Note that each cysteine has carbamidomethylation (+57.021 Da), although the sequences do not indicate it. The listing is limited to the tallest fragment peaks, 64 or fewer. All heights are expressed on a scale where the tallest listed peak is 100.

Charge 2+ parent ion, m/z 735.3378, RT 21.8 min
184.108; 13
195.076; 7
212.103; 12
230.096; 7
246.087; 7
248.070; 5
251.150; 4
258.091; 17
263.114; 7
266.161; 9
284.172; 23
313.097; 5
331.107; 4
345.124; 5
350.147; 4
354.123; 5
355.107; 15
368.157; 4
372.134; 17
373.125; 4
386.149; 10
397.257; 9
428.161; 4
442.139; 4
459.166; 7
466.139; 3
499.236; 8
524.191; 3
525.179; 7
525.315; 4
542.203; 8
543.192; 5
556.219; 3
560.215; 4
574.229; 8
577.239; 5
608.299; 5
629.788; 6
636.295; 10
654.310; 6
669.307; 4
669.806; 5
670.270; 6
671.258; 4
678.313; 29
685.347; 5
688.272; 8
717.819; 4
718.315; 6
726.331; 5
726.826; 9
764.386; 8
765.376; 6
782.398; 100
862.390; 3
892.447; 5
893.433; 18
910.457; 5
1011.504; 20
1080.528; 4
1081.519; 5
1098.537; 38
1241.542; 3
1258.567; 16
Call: NPCSTQPCQLHK, probability 99%
Chemical formula: C59H96N20O20S2
Error: +4.0 ppm
Explained intensity: 82%
Source protein: NPC intracellular cholesterol transporter 2 (NPC2, F7CIW5)
Measured neutral mass: 1468.661 Da
Termini: one end was not made by the enzyme
Order not fixed by the main ion series: H11-K12
Labelled peaks:
184.108; 13 a2
195.076; 7 b2-NH3
212.103; 12 b2
230.096; 7 internal PC-CO
246.087; 7 ?
248.070; 5 internal CS
251.150; 4 internal LH
258.091; 17 internal PC
263.114; 7 ?
266.161; 9 y2-H2O
284.172; 23 y2
313.097; 5 ?
331.107; 4 ?
345.124; 5 internal PCS
350.147; 4 ?
354.123; 5 b3-H2O
355.107; 15 b3-NH3
368.157; 4 ?
372.134; 17 b3
373.125; 4 ?
386.149; 10 internal QPC
397.257; 9 y3
428.161; 4 ?
442.139; 4 b4-NH3
459.166; 7 b4
466.139; 3 ?
499.236; 8 internal PCQL
524.191; 3 ?
525.179; 7 ?
525.315; 4 y4
542.203; 8 b5-H2O
543.192; 5 b5-NH3
556.219; 3 ?
560.215; 4 b5
574.229; 8 internal PCSTQ
577.239; 5 ?
608.299; 5 ?
629.788; 6 y10(2+)
636.295; 10 internal PCQLH
654.310; 6 ?
669.307; 4 y11-H2O(2+)
669.806; 5 y11-NH3(2+)
670.270; 6 ?
671.258; 4 ?
678.313; 29 y11(2+)
685.347; 5 y5
688.272; 8 b6
717.819; 4 ?
718.315; 6 ?
726.331; 5 prec-H2O(2+)
726.826; 9 prec-NH3(2+)
764.386; 8 ?
765.376; 6 y6-NH3
782.398; 100 y6
862.390; 3 ?
892.447; 5 ?
893.433; 18 y7-NH3
910.457; 5 y7
1011.504; 20 y8
1080.528; 4 y9-H2O
1081.519; 5 y9-NH3
1098.537; 38 y9
1241.542; 3 y10-NH3
1258.567; 16 y10

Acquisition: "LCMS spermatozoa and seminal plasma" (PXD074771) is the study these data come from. Sample organism: Equus caballus. Recorded for this sample: material: seminal plasma. Enzyme used for proteolysis: trypsin. Acquired on Q Exactive HF with HCD.